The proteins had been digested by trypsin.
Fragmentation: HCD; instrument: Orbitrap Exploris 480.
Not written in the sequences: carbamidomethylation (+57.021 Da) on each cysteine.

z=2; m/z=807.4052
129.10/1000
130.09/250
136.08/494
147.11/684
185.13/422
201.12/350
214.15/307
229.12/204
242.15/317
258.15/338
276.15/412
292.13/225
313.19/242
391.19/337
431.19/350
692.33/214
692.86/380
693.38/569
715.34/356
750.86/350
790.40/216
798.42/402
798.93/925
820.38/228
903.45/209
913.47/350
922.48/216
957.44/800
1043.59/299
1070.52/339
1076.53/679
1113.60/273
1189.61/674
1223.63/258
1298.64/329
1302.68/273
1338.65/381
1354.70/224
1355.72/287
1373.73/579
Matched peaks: y1 +K (147.11); y2 +E (276.15); y3 +D (391.19); y6 +GMI (692.33); y7 +Q (820.38); y8 +H (957.44); y9 +L (1070.52); y11 +DL (1298.64); y12++ +M (715.34); y13++ +A (750.86); b2 +IA (185.13); b4 +MD (431.19); b8 (922.48); b11 +GMI (1223.63); b12 +D (1338.65); y1-H2O (129.10); y1-NH3 (130.09); y2-H2O (258.15)
What it could be: {"IAMDLLHQGMIDEK": "very high"}
Modifications: none
Chemical formula: C69H116N18O22S2
Explained intensity: 46%
Bonds covered: 11 of 13
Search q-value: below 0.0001
Observed mass: 1612.796 Da
Order not fixed by the main ion series: G9-I11
Likely co-fragmented peptide: QIAILYCGTHGLLR, charge 2, m/z 807.94; its peaks: b2 (242.15); b3 (313.19); y8 (913.47); y9 (1076.53); y10 (1189.61); y12 (1373.73)